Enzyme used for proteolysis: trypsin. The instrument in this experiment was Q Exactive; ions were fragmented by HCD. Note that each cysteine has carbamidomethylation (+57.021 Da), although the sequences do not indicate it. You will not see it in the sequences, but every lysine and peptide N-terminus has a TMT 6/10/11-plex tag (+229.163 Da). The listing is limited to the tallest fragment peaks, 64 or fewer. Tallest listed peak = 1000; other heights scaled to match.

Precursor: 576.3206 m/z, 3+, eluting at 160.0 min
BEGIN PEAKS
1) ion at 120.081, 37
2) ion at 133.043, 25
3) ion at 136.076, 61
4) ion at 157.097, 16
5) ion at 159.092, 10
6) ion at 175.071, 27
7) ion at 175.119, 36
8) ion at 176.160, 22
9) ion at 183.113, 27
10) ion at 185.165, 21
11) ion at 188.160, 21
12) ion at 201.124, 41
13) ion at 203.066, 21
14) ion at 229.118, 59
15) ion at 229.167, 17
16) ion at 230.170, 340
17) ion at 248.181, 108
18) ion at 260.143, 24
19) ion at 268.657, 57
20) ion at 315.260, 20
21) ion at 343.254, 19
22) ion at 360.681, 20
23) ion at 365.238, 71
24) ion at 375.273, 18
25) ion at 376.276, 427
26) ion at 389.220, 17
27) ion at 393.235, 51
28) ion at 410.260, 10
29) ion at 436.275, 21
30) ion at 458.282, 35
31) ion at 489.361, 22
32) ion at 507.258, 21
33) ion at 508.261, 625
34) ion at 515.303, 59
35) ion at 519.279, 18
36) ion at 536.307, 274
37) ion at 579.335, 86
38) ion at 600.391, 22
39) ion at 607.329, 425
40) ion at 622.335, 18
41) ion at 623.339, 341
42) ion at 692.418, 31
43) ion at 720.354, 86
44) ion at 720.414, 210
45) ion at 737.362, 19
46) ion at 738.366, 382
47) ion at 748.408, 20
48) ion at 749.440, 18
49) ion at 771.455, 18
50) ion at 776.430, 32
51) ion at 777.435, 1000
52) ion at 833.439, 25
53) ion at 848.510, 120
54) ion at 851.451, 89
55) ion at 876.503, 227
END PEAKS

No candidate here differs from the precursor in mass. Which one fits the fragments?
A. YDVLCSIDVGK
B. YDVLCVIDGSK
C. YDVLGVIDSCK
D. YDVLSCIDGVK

Answer: C

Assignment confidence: 99%
Fragment annotation:
133.04 imm C(cam)
136.08 imm Y
157.10 GV internal
175.07 DS-CO internal
201.12 ID-CO internal
203.07 DS internal
229.12 ID internal
230.17 intact tag
260.14 y2-NH3++
268.66 y2++
360.68 y4-H2O++
365.24 a1+
376.28 y1+
393.24 b1+
508.26 b2+
519.28 y2-NH3+
536.31 y2+
579.34 a3+
607.33 b3+
623.34 y3+
692.42 a4+
720.35 y4-H2O+
720.41 b4+
738.37 y4+
749.44 a5+
777.44 b5+
833.44 y5-H2O+
848.51 a6+
851.45 y5+
876.50 b6+